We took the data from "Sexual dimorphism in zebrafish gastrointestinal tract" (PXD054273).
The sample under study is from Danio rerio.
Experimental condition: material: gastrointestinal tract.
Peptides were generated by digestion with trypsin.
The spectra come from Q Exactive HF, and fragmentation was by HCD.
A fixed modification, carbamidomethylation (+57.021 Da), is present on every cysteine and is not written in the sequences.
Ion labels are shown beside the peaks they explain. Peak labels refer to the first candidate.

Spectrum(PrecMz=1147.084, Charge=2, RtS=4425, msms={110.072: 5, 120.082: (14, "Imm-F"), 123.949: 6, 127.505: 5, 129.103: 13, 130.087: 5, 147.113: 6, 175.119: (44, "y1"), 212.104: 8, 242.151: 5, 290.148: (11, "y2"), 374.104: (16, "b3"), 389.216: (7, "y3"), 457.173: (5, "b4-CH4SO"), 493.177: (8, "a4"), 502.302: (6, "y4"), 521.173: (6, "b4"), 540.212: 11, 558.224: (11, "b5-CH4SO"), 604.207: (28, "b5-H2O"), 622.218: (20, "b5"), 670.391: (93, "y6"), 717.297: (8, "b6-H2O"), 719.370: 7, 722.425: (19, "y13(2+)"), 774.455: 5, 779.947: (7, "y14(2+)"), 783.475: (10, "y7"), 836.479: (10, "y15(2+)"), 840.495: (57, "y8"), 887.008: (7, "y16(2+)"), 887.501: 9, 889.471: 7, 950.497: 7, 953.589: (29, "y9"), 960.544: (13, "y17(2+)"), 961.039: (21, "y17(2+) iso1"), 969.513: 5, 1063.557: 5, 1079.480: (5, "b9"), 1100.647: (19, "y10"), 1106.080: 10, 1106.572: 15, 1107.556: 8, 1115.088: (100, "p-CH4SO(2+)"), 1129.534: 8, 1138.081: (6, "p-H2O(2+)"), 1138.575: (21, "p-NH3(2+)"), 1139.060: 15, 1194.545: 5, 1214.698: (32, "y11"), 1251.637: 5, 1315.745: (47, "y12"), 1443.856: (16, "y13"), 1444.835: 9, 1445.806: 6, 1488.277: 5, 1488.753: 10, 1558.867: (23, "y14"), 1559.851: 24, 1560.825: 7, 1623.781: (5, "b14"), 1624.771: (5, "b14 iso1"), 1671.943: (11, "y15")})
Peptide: [Gln->pyro-Glu]-QM[Oxidation]DFTLDKTNFLGLPALVDR
Match confidence: near certain, 99%
Explained intensity: 76% | Bond coverage: 16 of 19 | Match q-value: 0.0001 | Protein: Sucrase-isomaltase, intestinal (si, A0AC58HWA7) | Location: 1244-1263 | Protein's organism: Danio rerio